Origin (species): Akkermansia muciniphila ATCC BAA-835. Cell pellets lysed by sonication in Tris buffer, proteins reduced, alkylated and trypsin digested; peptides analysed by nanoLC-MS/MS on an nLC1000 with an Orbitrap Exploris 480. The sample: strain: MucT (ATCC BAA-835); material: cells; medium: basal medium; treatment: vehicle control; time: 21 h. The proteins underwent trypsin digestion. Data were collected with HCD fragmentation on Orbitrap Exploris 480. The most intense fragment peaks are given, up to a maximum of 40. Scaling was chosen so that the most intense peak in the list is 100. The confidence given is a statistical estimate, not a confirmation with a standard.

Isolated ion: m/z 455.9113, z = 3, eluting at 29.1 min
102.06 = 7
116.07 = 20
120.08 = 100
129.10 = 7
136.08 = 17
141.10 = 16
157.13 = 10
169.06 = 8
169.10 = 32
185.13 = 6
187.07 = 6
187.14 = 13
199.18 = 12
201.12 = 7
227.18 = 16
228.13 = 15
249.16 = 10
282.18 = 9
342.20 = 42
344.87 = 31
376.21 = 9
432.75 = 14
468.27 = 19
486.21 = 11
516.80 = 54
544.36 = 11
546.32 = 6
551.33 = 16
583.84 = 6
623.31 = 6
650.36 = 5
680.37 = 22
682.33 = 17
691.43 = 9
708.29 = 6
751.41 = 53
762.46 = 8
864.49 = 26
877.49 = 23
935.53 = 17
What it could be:
- EGFPAIAETFRK (confidence 99%)
Mods: none; Formula: C63H96N16O18; Precursor mass error: +2.4 ppm; Share of listed intensity explained: 64%; Cleavages seen: 7 of 11; Protein match: Rubrerythrin (Amuc_2072, B2UPB0); Location: 112-123; Stretches of unproven order: E1-G2, T9-K12
Peak identities: 102.06 a1, 120.08 imm F, 129.10 y1-H2O, 141.10 PA-CO internal, 157.13 AI-CO internal, 169.06 b2-H2O, 169.10 PA internal, 185.13 AI internal, 187.07 b2, 282.18 PAI internal, 344.87 y9³⁺, 376.21 y6²⁺, 432.75 y7²⁺, 468.27 y8²⁺, 516.80 y9²⁺, 551.33 y4, 680.37 y5, 751.41 y6, 864.49 y7, 935.53 y8
Further peaks fit a co-eluting peptide: LYTIDAFAVARK, 3+, precursor 456.60. Ions: 544.36 y5, 691.43 y6, 762.46 y7, 877.49 y8